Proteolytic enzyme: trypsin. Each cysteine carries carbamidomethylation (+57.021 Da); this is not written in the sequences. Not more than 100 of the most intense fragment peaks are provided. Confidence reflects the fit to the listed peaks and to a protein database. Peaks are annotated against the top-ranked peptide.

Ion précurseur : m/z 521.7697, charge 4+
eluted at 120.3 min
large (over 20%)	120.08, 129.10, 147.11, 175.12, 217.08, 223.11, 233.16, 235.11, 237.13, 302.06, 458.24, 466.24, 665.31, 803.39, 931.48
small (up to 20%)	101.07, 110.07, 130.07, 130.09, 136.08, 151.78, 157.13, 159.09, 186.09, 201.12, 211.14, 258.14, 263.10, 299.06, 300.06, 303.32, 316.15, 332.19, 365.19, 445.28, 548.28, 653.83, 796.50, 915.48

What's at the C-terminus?
That is lysine (K).

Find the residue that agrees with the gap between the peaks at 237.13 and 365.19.
Here the gap is 128.06, a match for glutamine (Q) with its residue mass of 128.06.

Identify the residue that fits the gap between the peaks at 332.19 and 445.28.
The gap equals 113.09 and corresponds to leucine or isoleucine (L/I), which has a residue mass of 113.08.

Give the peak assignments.
120.08	imm. F
129.10	y1-H2O
147.11	y1
235.11	internal DF-CO
466.24	y8(2+)
803.39	y7
665.31	b5
237.13	b2
931.48	y8
110.07	imm. H
263.10	internal DF
365.19	b3
332.19	y3
653.83	y11(2+)
130.09	y1-NH3
159.09	imm. W
445.28	y4
258.14	y2-NH3
186.09	internal GQ
101.07	imm. Q

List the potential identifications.
VHQWNLDFIKDNELGQK
Certainty: confident, 99%
Not ruled out: none close

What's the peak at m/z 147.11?
m/z 147.11 represents y1, namely the last residue (K), charge 1+.

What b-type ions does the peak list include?
b2, b3 and b5.